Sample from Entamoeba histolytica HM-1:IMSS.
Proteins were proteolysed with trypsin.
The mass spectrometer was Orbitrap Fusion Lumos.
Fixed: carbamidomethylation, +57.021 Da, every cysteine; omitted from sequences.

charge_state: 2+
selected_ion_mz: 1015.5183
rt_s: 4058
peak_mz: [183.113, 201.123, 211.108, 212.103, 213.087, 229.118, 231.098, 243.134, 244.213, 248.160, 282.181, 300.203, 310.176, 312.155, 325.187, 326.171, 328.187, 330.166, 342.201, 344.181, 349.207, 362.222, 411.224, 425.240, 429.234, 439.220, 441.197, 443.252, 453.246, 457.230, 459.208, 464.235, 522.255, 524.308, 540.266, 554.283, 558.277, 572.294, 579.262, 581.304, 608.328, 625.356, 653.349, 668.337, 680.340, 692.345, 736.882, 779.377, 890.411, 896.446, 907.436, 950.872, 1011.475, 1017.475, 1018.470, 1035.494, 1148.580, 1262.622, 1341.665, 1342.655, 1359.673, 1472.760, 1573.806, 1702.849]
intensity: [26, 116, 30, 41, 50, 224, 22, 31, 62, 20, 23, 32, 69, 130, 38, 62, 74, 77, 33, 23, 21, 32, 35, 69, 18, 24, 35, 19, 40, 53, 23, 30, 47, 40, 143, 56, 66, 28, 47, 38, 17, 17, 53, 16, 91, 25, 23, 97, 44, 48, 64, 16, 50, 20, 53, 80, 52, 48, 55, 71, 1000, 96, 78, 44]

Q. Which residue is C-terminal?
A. Lysine (K)

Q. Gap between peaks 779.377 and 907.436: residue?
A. The match is glutamine (Q): gap 128.059, residue mass 128.059.

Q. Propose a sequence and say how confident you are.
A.
1. EVVETLPNIQQSIDDTTK (prob. 99%)

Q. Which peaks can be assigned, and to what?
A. y2 (248.160), y3 (349.207), y4 (464.235), y5 (579.262), y6 (692.345), y7 (779.377), y8 (907.436), y9 (1035.494), y10 (1148.580), y11 (1262.622), y12 (1359.673), y12^2 (680.340), y13 (1472.760), y13^2 (736.882), y14 (1573.806), y15 (1702.849), b2 (229.118), b3 (328.187), b4 (457.230), b5 (558.277), y8-17 (890.411), y9-18 (1017.475), y9-17 (1018.470), y12-18 (1341.665), y12-17 (1342.655), b2-18 (211.108), b3-18 (310.176), b4-18 (439.220), b5-18 (540.266), b6-18 (653.349), a2 (201.123), a4 (429.234), int(PN) (212.103), int(ET-18) (213.087), int(ET) (231.098), int(VET-18) (312.155), int(LPN) (325.187), int(ETL-18) (326.171), int(VET) (330.166), int(ETL) (344.181), int(VETL) (443.252), int(PNIQ) (453.246), int(PNIQQ) (581.304), int(PNIQQS) (668.337)

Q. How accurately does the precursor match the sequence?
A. The m/z should be 1015.5180 in theory, so the error is +0.3 ppm.

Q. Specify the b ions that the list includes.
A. b2, b3, b4 and b5.

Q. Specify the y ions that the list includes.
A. y2, y3, y4, y5, y6, y7, y8, y9, y10, y11, y12, y13, y14 and y15.